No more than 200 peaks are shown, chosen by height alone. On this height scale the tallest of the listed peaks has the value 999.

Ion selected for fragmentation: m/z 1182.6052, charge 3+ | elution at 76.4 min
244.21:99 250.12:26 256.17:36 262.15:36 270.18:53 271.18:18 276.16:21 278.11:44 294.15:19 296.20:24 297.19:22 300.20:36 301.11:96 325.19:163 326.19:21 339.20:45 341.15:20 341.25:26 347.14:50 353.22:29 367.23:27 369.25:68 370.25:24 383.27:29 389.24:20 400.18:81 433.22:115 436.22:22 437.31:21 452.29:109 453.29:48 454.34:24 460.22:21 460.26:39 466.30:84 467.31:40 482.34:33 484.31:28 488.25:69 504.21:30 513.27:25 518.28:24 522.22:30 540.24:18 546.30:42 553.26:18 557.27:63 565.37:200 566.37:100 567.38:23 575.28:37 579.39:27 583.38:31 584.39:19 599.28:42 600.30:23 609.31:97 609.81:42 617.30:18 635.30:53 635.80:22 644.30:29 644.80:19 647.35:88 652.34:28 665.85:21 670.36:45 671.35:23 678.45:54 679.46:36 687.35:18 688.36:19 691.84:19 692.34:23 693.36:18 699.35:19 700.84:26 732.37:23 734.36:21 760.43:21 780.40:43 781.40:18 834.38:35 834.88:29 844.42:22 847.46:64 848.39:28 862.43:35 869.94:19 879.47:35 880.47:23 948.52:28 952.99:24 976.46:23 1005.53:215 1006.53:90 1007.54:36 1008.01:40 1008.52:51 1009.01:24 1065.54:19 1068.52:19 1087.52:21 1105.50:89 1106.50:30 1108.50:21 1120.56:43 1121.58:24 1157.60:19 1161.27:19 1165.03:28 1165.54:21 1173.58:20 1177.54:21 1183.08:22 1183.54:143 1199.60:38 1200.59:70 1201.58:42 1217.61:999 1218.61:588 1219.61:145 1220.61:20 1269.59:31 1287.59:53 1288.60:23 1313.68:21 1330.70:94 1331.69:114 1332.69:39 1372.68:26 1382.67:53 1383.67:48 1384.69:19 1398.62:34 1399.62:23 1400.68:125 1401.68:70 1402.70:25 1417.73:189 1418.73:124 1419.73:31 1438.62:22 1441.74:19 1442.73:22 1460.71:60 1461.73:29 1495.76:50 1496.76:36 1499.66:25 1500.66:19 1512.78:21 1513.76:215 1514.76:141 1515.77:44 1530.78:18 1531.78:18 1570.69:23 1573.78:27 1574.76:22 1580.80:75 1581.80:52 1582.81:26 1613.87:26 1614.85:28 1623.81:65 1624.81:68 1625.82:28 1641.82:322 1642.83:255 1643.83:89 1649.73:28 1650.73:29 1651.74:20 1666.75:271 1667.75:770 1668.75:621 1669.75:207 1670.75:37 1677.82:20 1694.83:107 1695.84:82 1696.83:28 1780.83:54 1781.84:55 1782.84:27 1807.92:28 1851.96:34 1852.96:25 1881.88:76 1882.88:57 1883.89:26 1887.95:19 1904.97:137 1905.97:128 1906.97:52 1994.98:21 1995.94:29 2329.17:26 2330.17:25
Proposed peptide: EATGYIQVSHNSLIQPINYSLPDGTSLTIGNSR
Estimated probability: 0.99
Modified residues: none
Monoisotopic mass: 3544.7798 Da
Error: +3.9 ppm
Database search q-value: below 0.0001
Source protein: Actin, putative (EHI_008780, C4M0P2)
Location: 622-654
Protein's organism: Entamoeba histolytica
Observed mass: 3544.794 Da
Peak assignments: 250.12 [NY-CO internal], 262.15 [y(2)+], 278.11 [NY internal], 325.19 [PIN internal], 326.19 [PIN internal M+1], 339.20 [IQP internal], 341.15 [b(4)-H2O+], 433.22 [y(4)+], 452.29 [LIQP internal], 453.29 [LIQP internal M+1], 488.25 [PINY internal], 504.21 [b(5)-H2O+], 522.22 [b(5)+], 546.30 [y(5)+], 575.28 [PINYS internal], 600.30 [y(12)-H2O++], 609.31 [y(12)++], 609.81 [y(12)++ M+1], 617.30 [b(6)-H2O+], 635.30 [b(6)+], 644.30 [b(12)++], 647.35 [y(6)+], 665.85 [y(13)++], 688.36 [PINYSL internal], 691.84 [b(13)-H2O++], 692.34 [b(13)-H2O++ M+1], 700.84 [b(13)++], 760.43 [y(7)+], 844.42 [b(8)-H2O+], 847.46 [y(8)+], 862.43 [b(8)+], 869.94 [b(16)++], 948.52 [y(9)+], 952.99 [y(18)++], 1005.53 [y(10)+], 1006.53 [y(10)+ M+1], 1007.54 [y(10)+ M+2], 1008.01 [y(19)-H2O++], 1068.52 [b(10)-H2O+], 1120.56 [y(11)+], 1199.60 [y(12)-H2O+], 1217.61 [y(12)+], 1218.61 [y(12)+ M+1], 1219.61 [y(12)+ M+2], 1220.61 [y(12)+ M+3], 1269.59 [b(12)-H2O+], 1287.59 [b(12)+], 1288.60 [b(12)+ M+1], 1313.68 [y(13)-NH3+], 1330.70 [y(13)+], 1372.68 [a(13)+], 1382.67 [b(13)-H2O+], 1383.67 [b(13)-H2O+ M+1], 1384.69 [b(13)-H2O+ M+2], 1400.68 [b(13)+], 1401.68 [b(13)+ M+1], 1417.73 [y(14)+], 1418.73 [y(14)+ M+1], 1419.73 [y(14)+ M+2], 1495.76 [b(14)-H2O+], 1496.76 [b(14)-H2O+ M+1], 1512.78 [y(28)++], 1513.76 [b(14)+], 1514.76 [b(14)+ M+1], 1515.77 [b(14)+ M+2], 1580.80 [y(15)+], 1581.80 [y(15)+ M+1], 1582.81 [y(15)+ M+2], 1623.81 [b(15)-H2O+], 1624.81 [b(15)-H2O+ M+1], 1625.82 [b(15)-H2O+ M+2], 1641.82 [b(15)+], 1642.83 [b(15)+ M+1], 1643.83 [b(15)+ M+2], 1677.82 [y(16)-NH3+], 1694.83 [y(16)+], 1695.84 [y(16)+ M+1], 1696.83 [y(16)+ M+2], 1807.92 [y(17)+], 1851.96 [b(17)+], 1852.96 [b(17)+ M+1], 1887.95 [y(18)-NH3+], 1904.97 [y(18)+], 1905.97 [y(18)+ M+1], 1906.97 [y(18)+ M+2], 2329.17 [b(21)+], 2330.17 [b(21)+ M+1]

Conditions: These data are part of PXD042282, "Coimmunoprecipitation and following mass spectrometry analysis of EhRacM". The sample was obtained from Entamoeba histolytica HM-1:IMSS. Experimental condition: strain: HM-1:IMSS; material: trophozoites; genotype: empty vector (pEhEx-HA mock); treatment: DSP crosslinking; medium: BIS medium; extract: anti-HA co-immunoprecipitation eluate. The peptides result from digestion with trypsin. MS/MS acquired on Orbitrap Fusion Lumos.